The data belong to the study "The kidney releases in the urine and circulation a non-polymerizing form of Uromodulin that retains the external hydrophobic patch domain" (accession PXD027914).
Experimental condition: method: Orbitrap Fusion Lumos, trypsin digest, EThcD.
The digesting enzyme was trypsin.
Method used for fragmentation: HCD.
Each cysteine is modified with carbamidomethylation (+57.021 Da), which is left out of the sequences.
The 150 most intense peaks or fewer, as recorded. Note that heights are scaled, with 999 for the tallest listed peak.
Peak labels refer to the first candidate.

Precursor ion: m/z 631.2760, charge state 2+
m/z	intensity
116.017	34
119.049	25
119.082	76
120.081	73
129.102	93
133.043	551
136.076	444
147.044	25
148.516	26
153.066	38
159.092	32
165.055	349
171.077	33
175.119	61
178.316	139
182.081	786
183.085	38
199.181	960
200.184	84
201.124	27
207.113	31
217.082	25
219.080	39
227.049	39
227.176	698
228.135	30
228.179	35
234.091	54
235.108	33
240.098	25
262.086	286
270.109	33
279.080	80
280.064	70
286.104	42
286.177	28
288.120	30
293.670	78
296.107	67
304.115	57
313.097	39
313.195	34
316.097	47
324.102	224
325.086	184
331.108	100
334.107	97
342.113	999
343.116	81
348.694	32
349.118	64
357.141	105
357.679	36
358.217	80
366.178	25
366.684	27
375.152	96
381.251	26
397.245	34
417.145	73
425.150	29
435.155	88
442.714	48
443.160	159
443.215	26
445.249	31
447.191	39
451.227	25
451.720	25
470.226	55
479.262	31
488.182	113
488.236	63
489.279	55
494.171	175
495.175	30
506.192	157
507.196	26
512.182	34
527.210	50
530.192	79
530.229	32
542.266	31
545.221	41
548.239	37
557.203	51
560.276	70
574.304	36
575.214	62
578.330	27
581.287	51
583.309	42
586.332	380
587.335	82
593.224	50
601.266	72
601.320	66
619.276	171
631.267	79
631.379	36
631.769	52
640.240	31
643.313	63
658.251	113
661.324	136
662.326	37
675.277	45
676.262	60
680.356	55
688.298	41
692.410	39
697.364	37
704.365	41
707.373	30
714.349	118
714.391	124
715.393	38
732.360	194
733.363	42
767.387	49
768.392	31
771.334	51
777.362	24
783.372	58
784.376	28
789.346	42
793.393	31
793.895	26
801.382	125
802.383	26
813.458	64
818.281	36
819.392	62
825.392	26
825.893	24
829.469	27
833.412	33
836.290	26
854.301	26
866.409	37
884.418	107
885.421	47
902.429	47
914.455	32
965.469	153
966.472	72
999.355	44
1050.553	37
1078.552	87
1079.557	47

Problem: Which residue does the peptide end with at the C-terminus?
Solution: Tyrosine (Y)

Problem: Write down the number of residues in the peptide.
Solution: 11 residues long.

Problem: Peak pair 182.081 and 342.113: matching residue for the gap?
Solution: Subtraction gives 160.032, which matches the residue mass of cysteine (C) with carbamidomethylation (160.031).

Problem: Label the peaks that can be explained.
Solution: 182.081 (y1 +Y); 342.113 (y2 +C); 443.160 (y3 +T); 530.192 (y4 +S); 227.176 (b2 +LI); 358.217 (b3 +M); 445.249 (b4 +S); 560.276 (b5 +D); 661.324 (b6 +T); 732.360 (b7 +A); 819.392 (b8 +S); 324.102 (y2-H2O); 425.150 (y3-H2O); 512.182 (y4-H2O); 542.266 (b5-H2O); 643.313 (b6-H2O); 714.349 (b7-H2O); 801.382 (b8-H2O); 902.429 (b9-H2O); 199.181 (a2); 704.365 (a7); 217.082 (internal DT); 219.080 (internal MS); 234.091 (internal TC-CO); 262.086 (internal TC); 270.109 (internal DTA-H2O); 286.104 (internal SDT-H2O); 288.120 (internal DTA); 304.115 (internal SDT); 316.097 (internal MSD-H2O); 331.108 (internal STC-H2O); 334.107 (internal MSD); 349.118 (internal STC); 375.152 (internal SDTA); 435.155 (internal MSDT); 447.191 (internal IMSD); 133.043 (imm C(cam)); 136.076 (imm Y); 183.085 (y1 isotope); 200.184 (a2 isotope); 228.179 (b2 isotope); 343.116 (y2 isotope); 662.326 (b6 isotope); 733.363 (b7 isotope); 802.383 (b8-H2O isotope)

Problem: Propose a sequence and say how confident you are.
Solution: LIMSDTASTCY
Match probability: 99%

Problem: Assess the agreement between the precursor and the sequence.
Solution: m/z calculated: 631.2756. Resulting error: +0.7 ppm.

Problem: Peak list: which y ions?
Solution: y1, y2, y3 and y4.